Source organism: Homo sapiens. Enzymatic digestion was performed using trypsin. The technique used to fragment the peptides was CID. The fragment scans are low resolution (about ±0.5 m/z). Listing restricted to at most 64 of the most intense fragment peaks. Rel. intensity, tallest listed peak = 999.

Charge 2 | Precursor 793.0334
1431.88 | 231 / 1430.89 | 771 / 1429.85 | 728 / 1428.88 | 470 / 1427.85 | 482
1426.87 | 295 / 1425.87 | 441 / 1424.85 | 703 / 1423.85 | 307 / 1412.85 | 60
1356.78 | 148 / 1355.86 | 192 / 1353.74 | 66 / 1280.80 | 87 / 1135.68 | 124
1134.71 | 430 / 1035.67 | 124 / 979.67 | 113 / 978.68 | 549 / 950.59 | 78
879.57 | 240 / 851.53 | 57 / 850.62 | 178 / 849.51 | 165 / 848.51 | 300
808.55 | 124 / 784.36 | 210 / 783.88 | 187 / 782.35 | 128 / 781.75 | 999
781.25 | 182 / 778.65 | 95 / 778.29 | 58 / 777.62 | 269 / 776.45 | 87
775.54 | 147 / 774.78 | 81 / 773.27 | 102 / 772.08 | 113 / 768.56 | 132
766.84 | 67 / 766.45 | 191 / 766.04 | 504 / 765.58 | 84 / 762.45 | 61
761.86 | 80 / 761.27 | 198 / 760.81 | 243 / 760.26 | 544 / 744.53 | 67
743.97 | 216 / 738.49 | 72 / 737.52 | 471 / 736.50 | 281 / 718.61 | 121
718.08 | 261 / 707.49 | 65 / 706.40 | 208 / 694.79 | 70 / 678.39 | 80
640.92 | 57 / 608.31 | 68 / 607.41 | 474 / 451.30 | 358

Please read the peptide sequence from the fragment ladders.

Precursor neutral mass is 1584.052 Da (m/z 793.0334, charge state 2+).

With water plus a proton (19.018) as the starting point, the y ladder from the C-terminus reads:
y1 451.30: +432.28 = K(+304.21)
y(n) 607.41: +156.11 = a gap (could be R, or G + V, in either order)
y(n) 706.40: +98.99 = V
y(n) 777.62: +71.22 = A
y(n) 848.51: +70.89 = A
Going from the last y ion to the whole peptide (MH+): 736.55 = K(+304.21) with the terminal +304.21

Stepping through the b ions from the N-terminus, beginning from a proton (1.007):
b1 737.52: +736.51 = K(+304.21) with the terminal +304.21
b2 808.55: +71.03 = A
b3 879.57: +71.02 = A
b4 978.68: +99.11 = V
b5 1035.67: +56.99 = G
b6 1134.71: +99.04 = V
Beyond the last b ion, up to the whole peptide (MH+, less water): 432.34 = K(+304.21)

Matched peptide: [+304.2071]-K[+304.2071]AAVGVK[+304.2071]. Calculated mass: 1584.054 Da.

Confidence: 99%
Fragment assignments: 451.30 is y1 | 607.41 is y3 | 706.40 is y4 | 777.62 is y5 | 848.51 is y6 | 737.52 is b1 | 808.55 is b2 | 879.57 is b3 | 978.68 is b4 | 1035.67 is b5 | 1134.71 is b6 | 950.59 is a4 | 783.88 is parent-H2O(2+) | 608.31 is y3+i | 707.49 is y4+i | 738.49 is b1+i | 849.51 is y6+i | 979.67 is b4+i | 1135.68 is b6+i